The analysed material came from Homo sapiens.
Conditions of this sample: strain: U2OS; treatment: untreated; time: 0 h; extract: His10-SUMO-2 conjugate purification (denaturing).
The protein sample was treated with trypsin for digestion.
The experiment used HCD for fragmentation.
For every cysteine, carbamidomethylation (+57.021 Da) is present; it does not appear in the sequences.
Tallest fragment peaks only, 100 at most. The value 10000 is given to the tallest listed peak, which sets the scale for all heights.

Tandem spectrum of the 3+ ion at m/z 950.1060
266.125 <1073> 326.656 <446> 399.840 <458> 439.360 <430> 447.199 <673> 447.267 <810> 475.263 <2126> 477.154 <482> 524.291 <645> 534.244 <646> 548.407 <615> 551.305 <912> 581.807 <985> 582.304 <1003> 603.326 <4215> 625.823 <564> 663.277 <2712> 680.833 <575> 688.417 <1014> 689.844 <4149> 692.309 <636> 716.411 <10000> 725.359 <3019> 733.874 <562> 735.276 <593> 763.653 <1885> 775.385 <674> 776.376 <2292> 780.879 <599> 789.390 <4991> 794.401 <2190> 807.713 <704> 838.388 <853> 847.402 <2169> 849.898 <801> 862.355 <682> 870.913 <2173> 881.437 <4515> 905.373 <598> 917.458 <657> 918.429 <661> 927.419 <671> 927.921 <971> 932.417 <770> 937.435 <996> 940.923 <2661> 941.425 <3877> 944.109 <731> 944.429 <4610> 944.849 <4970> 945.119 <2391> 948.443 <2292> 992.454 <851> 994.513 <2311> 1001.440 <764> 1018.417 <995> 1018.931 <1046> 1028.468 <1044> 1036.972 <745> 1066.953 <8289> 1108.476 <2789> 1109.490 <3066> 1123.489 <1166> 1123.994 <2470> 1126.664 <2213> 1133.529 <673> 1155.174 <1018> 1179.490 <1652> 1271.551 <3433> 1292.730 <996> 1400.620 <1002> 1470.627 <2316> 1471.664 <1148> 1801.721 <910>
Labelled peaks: 716.41 b6 | 1066.95 y18 2+ | 789.39 b14 2+ | 944.43 p-NH3 3+ | 603.33 b5 | 689.84 b12 2+ | 1271.55 y10 | 725.36 b13 2+ | 1108.48 y9 | 663.28 y5 | 1123.99 y19 2+ isotope | 1470.63 y12 | 776.38 y6 | 948.44 y8 | 870.91 b15 2+ | 847.40 y7 | 475.26 b4 | 1123.49 y19 2+ | 266.13 int(HQ) | 1028.47 b18-NH3 2+ | 582.30 b10 2+ isotope | 1018.42 y17 2+ | 581.81 b10 2+ | 1801.72 y15 | 992.45 b17-H2O 2+ | 447.27 a4 | 1001.44 b17 2+ | 1036.97 b18 2+ | 944.11 p-H2O 3+ | 447.20 int(PPHD) | 534.24 y4 | 524.29 b9 2+ | 780.88 b14-NH3 2+ | 680.83 b12-H2O 2+
ID: [Gln->pyro-Glu]-QLLHQLPPHDSEAQYCTALEEEEK (99%)
Modifications: cyclisation to pyroglutamate on the N-terminus | Molecular formula: C123H186N32O44S | Calculated mass: 2847.3021 Da | Precursor error: -2.1 ppm | Intensity explained: 59% | Species: Homo sapiens